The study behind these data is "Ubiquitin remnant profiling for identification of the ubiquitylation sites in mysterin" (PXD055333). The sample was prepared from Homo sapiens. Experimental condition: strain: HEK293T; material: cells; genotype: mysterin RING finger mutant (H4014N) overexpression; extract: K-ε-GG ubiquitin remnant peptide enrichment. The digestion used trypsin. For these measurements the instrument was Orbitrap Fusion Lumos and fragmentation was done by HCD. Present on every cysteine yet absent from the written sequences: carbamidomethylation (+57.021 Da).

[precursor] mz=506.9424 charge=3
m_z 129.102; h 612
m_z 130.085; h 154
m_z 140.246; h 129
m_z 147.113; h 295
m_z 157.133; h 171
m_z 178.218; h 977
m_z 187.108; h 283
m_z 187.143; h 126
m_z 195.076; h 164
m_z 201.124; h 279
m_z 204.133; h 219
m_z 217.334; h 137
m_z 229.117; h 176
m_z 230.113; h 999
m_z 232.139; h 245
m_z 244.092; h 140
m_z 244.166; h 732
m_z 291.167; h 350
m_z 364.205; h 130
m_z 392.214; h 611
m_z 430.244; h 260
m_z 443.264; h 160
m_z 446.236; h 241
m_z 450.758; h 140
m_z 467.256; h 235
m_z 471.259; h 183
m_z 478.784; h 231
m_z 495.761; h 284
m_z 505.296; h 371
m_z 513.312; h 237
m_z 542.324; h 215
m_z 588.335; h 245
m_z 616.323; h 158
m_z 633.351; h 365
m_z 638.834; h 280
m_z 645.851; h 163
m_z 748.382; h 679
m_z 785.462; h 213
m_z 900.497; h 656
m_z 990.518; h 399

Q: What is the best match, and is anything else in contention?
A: TQVSLK[+114.0429]DQITSGK [99%]

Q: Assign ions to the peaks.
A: [(230.11, "b(2)"), (748.38, "y(7)"), (129.10, "y(1)-H2O"), (392.21, "y(4)"), (990.52, "y(8)"), (505.30, "y(5)"), (633.35, "y(6)"), (291.17, "y(3)"), (147.11, "y(1)"), (495.76, "y(8)^2+"), (187.11, "y(2)-NH3"), (201.12, "internal SL"), (204.13, "y(2)"), (471.26, "internal LK[+114.0429]D"), (616.32, "y(6)-NH3"), (130.09, "y(1)-NH3"), (244.09, "internal DQ")]

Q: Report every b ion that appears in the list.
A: b2.